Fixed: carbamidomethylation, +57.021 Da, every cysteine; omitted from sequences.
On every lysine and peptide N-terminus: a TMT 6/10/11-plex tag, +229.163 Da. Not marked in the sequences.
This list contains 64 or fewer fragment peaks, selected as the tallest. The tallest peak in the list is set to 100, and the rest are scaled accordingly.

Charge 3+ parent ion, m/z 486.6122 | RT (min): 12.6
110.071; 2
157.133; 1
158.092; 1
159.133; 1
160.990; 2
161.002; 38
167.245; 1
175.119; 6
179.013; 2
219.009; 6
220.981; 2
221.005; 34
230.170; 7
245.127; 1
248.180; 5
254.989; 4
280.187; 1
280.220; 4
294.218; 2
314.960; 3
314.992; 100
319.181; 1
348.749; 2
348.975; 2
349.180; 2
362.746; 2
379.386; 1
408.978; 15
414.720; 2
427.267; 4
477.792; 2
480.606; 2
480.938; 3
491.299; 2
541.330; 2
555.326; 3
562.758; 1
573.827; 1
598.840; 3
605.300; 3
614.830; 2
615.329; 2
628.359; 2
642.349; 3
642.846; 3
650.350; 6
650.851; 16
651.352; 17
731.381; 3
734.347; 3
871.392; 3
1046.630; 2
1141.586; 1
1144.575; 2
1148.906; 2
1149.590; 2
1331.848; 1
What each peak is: 175.119 -> y1 | 349.180 -> y3 | 605.300 -> y5 | 734.347 -> y6 | 871.392 -> y7 | 294.218 -> b1^2 | 362.746 -> b2^2 | 427.267 -> b3^2 | 491.299 -> b4^2 | 555.326 -> b5^2 | 598.840 -> b6^2 | 642.349 -> b7^2 | 158.092 -> y1-17 | 245.127 -> y2-17 | 480.606 -> precursor-18^3 | 480.938 -> precursor-17^3 | 110.071 -> imm(H) | 230.170 -> intact tag | 642.846 -> b7^2 iso1
Candidate: KHEQQSSR - 90%
Calculated mass: 1456.8152 Da
Precursor error: -0.3 ppm
Cleavages seen: 7 of 7
Precursor neutral mass: 1456.815 Da

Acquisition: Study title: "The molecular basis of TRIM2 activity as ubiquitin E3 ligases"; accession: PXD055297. Organisms in this study: Homo sapiens and Mus musculus. Digestion protease: trypsin. Acquired with HCD fragmentation.